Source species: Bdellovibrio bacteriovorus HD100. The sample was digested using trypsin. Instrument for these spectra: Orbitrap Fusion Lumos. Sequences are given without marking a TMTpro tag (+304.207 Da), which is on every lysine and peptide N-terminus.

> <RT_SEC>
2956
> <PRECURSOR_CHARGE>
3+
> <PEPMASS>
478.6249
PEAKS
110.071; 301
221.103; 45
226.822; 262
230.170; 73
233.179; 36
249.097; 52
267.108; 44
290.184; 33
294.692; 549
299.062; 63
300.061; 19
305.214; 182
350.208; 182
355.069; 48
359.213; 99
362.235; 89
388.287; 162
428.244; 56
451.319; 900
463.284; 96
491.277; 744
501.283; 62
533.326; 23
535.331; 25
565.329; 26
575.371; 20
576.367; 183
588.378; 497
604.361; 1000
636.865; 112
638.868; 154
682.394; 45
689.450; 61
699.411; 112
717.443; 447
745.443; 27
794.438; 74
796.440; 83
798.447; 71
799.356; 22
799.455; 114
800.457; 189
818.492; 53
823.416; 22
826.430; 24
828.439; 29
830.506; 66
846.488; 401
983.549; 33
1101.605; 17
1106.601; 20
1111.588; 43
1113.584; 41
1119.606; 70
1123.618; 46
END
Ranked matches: {"GELLEHK": "99%"}
Formula: C52[13C]14H110N12[15N]4O18 | Calculated monoisotopic mass: 1432.8535 Da | Mass error: -0.4 ppm | Explained intensity: 74% | Cleavages seen: 6 of 6 | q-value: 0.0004 | Protein: Cation efflux system protein, AcrB/AcrD/AcrF family protein (Bd2226, Q6ML00) | Position in protein: 471-477 | Stretches of unproven order: none
Peak annotations: [(604.361, "b3"), (451.319, "y1"), (491.277, "b2"), (294.692, "y2++"), (588.378, "y2"), (717.443, "b4"), (846.488, "b5"), (110.071, "imm H"), (576.367, "a3"), (305.214, "tag ion"), (350.208, "y3-H2O++"), (699.411, "y3-H2O"), (359.213, "y3++"), (463.284, "a2"), (362.235, "b1"), (830.506, "y4"), (689.450, "a4"), (818.492, "a5"), (249.097, "internal EH-H2O"), (267.108, "internal EH"), (983.549, "b6")]